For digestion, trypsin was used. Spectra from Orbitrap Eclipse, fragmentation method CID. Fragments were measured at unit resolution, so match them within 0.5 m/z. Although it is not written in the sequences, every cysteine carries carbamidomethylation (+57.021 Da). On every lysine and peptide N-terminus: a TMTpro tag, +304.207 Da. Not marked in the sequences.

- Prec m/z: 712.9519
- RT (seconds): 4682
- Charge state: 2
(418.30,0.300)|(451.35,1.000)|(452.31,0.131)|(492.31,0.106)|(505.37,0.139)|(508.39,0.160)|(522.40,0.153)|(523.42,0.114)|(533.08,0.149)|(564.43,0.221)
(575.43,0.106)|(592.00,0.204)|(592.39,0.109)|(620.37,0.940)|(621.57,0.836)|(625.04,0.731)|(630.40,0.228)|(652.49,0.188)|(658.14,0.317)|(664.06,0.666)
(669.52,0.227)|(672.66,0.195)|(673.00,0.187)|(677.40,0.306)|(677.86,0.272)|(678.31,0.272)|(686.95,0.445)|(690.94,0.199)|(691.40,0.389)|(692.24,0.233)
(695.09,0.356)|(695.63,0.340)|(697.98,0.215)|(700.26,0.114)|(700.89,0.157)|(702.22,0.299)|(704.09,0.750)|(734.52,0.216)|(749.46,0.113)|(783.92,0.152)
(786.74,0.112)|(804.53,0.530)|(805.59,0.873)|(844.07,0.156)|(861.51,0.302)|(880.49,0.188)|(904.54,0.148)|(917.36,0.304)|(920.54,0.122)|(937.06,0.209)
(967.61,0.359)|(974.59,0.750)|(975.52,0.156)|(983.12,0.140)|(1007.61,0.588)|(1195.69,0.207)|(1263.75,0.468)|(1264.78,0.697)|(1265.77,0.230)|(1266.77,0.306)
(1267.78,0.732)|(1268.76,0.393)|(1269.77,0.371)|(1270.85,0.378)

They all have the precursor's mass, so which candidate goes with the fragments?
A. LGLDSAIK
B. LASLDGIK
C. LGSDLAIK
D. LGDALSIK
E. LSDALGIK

LSDALGIK, labeled E. In terms of matched b and y ions, the counts are 6 for A, 9 for B, 7 for C, 6 for D and 14 for E.

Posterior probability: 99%
Annotation:
mz,ion
451.35,y1
564.43,y2
734.52,y4
805.59,y5
920.54,y6
1007.61,y7
418.30,b1
505.37,b2
620.37,b3
691.40,b4
804.53,b5
861.51,b6
974.59,b7
592.39,a3
704.09,precursor-H2O(2+)
452.31,y1 M+1
975.52,b7 M+1